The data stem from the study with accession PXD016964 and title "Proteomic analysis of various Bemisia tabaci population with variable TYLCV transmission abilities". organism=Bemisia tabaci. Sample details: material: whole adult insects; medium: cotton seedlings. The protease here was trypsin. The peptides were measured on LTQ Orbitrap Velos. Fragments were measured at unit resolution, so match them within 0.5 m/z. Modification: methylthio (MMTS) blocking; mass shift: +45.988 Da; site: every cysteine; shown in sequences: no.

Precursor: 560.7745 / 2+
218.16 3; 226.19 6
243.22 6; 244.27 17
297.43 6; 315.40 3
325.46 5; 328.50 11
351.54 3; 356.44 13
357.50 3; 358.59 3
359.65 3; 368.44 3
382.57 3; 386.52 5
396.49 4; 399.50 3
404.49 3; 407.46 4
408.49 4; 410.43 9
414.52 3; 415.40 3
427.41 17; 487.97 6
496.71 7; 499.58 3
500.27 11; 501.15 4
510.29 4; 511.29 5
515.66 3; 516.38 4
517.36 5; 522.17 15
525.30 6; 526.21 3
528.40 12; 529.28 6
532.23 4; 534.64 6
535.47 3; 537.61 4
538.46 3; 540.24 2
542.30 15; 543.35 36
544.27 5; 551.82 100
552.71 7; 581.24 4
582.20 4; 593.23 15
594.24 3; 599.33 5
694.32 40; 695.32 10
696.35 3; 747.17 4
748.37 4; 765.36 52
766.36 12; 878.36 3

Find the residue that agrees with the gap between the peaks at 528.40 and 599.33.
Between the peaks lies a gap of 70.93, matching alanine (A), for which the residue mass is 71.04.

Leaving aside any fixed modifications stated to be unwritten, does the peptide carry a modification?
Yes, record oxidation on M10.

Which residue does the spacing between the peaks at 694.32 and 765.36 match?
Between the peaks lies a gap of 71.04, matching alanine (A), for which the residue mass is 71.04.

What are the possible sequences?
GANIATANNM[Oxidation]K
Match probability: 0.99

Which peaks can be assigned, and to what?
y4 = 522.17, y5 = 593.23, y6 = 694.32, y7 = 765.36, b3 = 243.22, b4 = 356.44, b5 = 427.41, b6 = 528.40, b7 = 599.33, b3-NH3 = 226.19, b5-NH3 = 410.43, b6-H2O = 510.29, b6-NH3 = 511.29, a6 = 500.27, p-H2O(2+) = 551.82, b4 iso1 = 357.50, y5 iso1 = 594.24, y7 iso1 = 766.36